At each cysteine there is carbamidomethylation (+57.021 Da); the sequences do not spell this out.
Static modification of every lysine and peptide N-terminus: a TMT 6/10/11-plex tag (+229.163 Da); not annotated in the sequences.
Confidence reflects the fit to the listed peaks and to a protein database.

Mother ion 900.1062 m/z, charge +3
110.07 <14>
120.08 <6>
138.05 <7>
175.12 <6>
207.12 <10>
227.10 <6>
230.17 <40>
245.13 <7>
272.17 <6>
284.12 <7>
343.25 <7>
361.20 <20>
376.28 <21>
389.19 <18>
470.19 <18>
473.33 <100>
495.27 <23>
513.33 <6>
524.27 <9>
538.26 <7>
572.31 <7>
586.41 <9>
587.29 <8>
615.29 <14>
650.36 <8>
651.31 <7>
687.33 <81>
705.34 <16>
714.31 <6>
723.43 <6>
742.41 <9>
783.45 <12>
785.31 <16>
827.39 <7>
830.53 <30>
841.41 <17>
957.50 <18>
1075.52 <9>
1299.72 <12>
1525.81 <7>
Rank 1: CLS[+79.9663]DPGPHPEPGEGEPFIPK 0.90
PTMs: phosphorylation on S3
Precursor error: +1.9 ppm
Protein match: Sodium/hydrogen exchanger 1 (Slc9a1, P26431)
Order not fixed by the main ion series: C1-D4, P5-H8, P9-E10, P11-E15, P16-F17
Peak identities: 473.33: y2 | 687.33: b4-98 | 230.17: whole tag | 830.53: y5 | 376.28: y1 | 957.50: y16^2 | 470.19: int(PGEGE) | 389.19: int(PGPH) | 841.41: b6-98 | 785.31: b4 | 615.29: int(PGPHPE) | 110.07: imm H | 1299.72: y10 | 586.41: y3 | 1075.52: b8-98 | 650.36: y10^2 | 538.26: b8-98^2 | 284.12: int(EPG) | 572.31: b3-98 | 651.31: b10-98^2 | 1525.81: y12 | 245.13: int(PF) | 227.10: int(PE) | 120.08: imm F

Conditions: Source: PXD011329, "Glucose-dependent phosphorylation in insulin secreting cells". organism=Rattus norvegicus. Experimental condition: strain: INS-1E; material: cell lysate; medium: Krebs-Ringer bicarbonate HEPES buffer; extract: TiO2 phosphopeptide-enriched; multiplexed conditions: high glucose 16.7 mM and low glucose 2.5 mM at 5, 30 and 60 min. The enzyme used for digestion was trypsin. Spectrometer: LTQ Orbitrap Elite.